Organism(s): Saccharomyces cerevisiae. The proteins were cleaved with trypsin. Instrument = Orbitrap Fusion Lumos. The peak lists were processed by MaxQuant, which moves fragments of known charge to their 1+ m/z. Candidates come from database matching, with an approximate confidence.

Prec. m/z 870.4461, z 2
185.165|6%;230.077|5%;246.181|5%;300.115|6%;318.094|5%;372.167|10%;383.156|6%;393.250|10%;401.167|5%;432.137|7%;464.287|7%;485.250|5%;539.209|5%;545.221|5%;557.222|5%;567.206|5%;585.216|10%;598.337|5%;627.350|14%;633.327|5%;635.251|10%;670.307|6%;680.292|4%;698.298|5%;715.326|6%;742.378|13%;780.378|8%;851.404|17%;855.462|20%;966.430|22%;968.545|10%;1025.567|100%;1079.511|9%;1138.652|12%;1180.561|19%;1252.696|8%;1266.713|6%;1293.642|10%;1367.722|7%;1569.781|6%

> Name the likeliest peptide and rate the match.
- GLSDDNIGLLDYAFVK (0.99)

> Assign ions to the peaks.
230.077 [internal-DN]; 246.181 [y2]; 318.094 [internal-SDD]; 393.250 [y3]; 432.137 [internal-SDDN]; 464.287 [y4]; 585.216 [b6-NH3]; 627.350 [y5]; 698.298 [b7-NH3]; 715.326 [b7]; 742.378 [y6]; 855.462 [y7]; 968.545 [y8]; 1025.567 [y9]; 1138.652 [y10]; 1252.696 [y11]; 1367.722 [y12]; 1569.781 [y14]

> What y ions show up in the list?
y2, y3, y4, y5, y6, y7, y8, y9, y10, y11, y12 and y14.

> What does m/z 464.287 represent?
m/z 464.287 is identified as y4, representing the last 4 residues (AFVK), charge 1+.